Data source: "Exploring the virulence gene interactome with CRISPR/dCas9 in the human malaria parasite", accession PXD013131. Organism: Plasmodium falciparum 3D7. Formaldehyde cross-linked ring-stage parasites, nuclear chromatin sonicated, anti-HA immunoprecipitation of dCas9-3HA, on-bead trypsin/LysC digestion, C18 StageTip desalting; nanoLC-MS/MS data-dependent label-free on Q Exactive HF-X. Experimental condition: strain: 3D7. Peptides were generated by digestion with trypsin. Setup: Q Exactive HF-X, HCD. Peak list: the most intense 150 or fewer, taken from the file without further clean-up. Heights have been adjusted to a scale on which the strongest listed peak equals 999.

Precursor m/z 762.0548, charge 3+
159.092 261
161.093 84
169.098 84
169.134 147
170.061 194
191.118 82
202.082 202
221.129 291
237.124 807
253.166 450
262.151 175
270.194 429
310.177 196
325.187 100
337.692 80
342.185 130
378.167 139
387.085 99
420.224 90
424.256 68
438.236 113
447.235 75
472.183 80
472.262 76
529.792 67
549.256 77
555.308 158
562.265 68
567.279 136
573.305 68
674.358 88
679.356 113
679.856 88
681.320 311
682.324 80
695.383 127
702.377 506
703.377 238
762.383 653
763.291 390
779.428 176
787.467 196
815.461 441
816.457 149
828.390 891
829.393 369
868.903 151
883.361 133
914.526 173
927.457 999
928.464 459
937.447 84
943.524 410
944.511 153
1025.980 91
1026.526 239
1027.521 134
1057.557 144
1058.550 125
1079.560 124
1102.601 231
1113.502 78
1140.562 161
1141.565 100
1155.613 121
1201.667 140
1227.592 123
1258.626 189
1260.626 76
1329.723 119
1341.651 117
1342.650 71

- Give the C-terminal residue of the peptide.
  Lysine, written K.

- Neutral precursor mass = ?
  With 1.00728 as the proton mass, (m/z − 1.00728) × 3 = 2283.143 Da.

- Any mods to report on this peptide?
  None to report.

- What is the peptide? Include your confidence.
  LRPGMFIQNSNVVFNEQYK (0.99)

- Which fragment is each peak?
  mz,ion
310.177,y2+ +YK
438.236,y3+ +Q
567.279,y4+ +E
681.320,y5+ +N
828.390,y6+ +F
927.457,y7+ +V
1026.526,y8+ +V
1140.562,y9+ +N
1227.592,y10+ +S
1341.651,y11+ +N
270.194,b2+ +LR
555.308,b5+ +PGM
702.377,b6+ +F
815.461,b7+ +I
943.524,b8+ +Q
472.262,b8++
1057.557,b9+ +N
1258.626,b11+ +SN
679.356,b12++ +V
420.224,y3-H2O+
253.166,b2-NH3+
787.467,a7+
202.082,int(NS)
679.856,b12++ M+1
682.324,y5+ M+1
703.377,b6+ M+1
829.393,y6+ M+1
928.464,y7+ M+1
1027.521,y8+ M+1
1141.565,y9+ M+1
1342.650,y11+ M+1

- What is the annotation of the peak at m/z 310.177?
  Peak m/z 310.177 -> y2+: the last 2 residues (YK), charge 1+.

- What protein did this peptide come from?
  Calcium-dependent protein kinase 4 (CDPK4, Q8IBS5), residues 53 to 71.